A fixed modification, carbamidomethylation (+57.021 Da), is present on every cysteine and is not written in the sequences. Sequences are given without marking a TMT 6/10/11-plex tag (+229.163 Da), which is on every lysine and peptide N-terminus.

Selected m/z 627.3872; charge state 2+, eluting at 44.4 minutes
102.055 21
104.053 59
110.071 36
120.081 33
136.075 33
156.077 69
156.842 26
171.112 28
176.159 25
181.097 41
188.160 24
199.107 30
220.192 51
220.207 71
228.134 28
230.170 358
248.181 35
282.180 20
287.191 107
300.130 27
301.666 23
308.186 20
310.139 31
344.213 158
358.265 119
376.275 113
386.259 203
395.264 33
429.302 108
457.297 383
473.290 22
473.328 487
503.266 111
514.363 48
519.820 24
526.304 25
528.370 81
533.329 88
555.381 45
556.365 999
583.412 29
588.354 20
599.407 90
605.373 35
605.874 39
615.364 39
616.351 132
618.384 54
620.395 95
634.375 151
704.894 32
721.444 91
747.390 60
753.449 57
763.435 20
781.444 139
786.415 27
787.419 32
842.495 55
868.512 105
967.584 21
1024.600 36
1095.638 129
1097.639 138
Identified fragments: 473.328 -> y2, 230.170 -> intact tag, 386.259 -> b2, 634.375 -> b4, 781.444 -> b5, 358.265 -> a2, 376.275 -> y1, 287.191 -> b1, 868.512 -> y5, 620.395 -> y3, 721.444 -> y4, 533.329 -> b3, 753.449 -> a5, 618.384 -> parent-18^2, 120.081 -> imm(F), 967.584 -> y6, 763.435 -> b5-18
Assignment: GVFTFPK (0.99)
Calculated mass: 1252.7585 Da | Error: +1.0 ppm | Share of listed intensity explained: 38% | Source protein: Probable transcriptional regulatory protein DQK91_09010 (DQK91_09010, A0A6P1ZJ55) | Protein's organism: Oceanidesulfovibrio marinus | Observed mass: 1252.760 Da

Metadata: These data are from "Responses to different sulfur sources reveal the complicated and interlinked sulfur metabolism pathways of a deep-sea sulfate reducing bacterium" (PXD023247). Taxonomy: Oceanidesulfovibrio marinus. The digesting enzyme was trypsin. MS2 spectra: HCD, acquired on Q Exactive Plus.